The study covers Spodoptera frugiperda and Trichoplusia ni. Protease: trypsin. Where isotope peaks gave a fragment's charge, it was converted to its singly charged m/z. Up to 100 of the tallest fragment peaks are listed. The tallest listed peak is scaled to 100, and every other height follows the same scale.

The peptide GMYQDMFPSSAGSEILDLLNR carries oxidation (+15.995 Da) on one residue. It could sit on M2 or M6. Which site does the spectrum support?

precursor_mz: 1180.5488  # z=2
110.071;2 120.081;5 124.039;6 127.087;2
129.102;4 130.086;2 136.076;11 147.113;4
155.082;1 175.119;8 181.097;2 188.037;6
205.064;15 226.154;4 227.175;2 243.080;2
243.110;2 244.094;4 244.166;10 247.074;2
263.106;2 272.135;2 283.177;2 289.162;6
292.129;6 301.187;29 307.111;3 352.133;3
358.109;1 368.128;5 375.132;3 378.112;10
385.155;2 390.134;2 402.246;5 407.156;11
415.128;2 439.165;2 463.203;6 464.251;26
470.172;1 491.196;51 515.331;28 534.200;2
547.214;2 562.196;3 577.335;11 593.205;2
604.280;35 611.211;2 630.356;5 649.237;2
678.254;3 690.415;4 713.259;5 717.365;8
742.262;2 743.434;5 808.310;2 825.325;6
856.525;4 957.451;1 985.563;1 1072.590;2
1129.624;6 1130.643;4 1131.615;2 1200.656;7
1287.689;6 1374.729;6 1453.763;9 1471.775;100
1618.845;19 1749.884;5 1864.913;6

Modification site M2, peptide GM(+15.99)YQDMFPSSAGSEILDLLNR. A modification at M2 accounts for b2 at 205.064, b3 at 368.128 and y17 at 1864.913, whereas one at M6 does not.

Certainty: confident
Interpreted peaks:
* 120.081 = imm(F)
* 136.076 = imm(Y)
* 175.119 = y1
* 205.064 = b2
* 227.175 = int. IL
* 244.094 = int. QD
* 247.074 = int. DM
* 272.135 = y2-NH3
* 289.162 = y2
* 292.129 = int. YQ
* 368.128 = b3
* 375.132 = int. QDM
* 402.246 = y3
* 407.156 = int. YQD
* 439.165 = int. M(+15.99)YQ
* 463.203 = int. MFPS
* 491.196 = int. DMFP
* 515.331 = y4
* 547.214 = b5-CH4SO
* 593.205 = b5-H2O
* 611.211 = b5
* 630.356 = y5
* 678.254 = b6-CH4SO
* 743.434 = y6
* 825.325 = b7-CH4SO
* 856.525 = y7
* 985.563 = y8
* 1072.590 = y9
* 1129.624 = y10
* 1200.656 = y11
* 1287.689 = y12
* 1374.729 = y13
* 1453.763 = y14-H2O
* 1471.775 = y14
* 1618.845 = y15
* 1749.884 = y16
* 1864.913 = y17